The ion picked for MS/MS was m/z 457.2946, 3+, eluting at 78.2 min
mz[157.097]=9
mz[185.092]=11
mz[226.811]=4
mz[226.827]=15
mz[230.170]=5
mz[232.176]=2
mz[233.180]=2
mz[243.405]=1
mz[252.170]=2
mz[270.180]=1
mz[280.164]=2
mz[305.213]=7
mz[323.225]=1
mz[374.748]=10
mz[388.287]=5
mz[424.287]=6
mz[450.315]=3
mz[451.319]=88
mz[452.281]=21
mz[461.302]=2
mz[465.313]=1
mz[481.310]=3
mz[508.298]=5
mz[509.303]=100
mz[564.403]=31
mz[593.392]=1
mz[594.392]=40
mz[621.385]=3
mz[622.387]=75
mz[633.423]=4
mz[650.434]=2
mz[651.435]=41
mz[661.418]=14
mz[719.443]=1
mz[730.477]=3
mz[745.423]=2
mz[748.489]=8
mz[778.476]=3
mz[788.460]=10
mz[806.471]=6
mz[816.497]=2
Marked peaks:
y1+ 451.319
y2+ 564.403
y3+ 651.435
y4+ 748.489
y4++ 374.748
b1+ 452.281
b2+ 509.303
b3+ 622.387
b4+ 719.443
b5+ 806.471
y3-H2O+ 633.423
y4-H2O+ 730.477
b5-H2O+ 788.460
a1+ 424.287
a2+ 481.310
a3+ 594.392
a5+ 778.476
internal-PS-CO 157.097
internal-PS 185.092
whole tag 305.213
Interpretation: [+304.2071]-FGLPSIK[+304.2071]
Est. probability: 99%
PTMs: a TMTpro tag on the N-terminus and a TMTpro tag on K7; Mass error: -0.5 ppm; Protein match: Uncharacterized protein (Bd3604, Q6MHE5); Location: 212-218; Neutral mass: 1368.862 Da; Stretches of unproven order: none

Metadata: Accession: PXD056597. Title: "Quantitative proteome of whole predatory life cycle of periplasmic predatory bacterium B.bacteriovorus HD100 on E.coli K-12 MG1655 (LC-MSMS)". The sample comes from Bdellovibrio bacteriovorus HD100. Sample details: strain: HD100 and K-12 MG1655; material: cell pellet; genotype: wild type; medium: Ca/HEPES buffer. Peptides were produced with trypsin as the protease. Instrument: Orbitrap Fusion Lumos.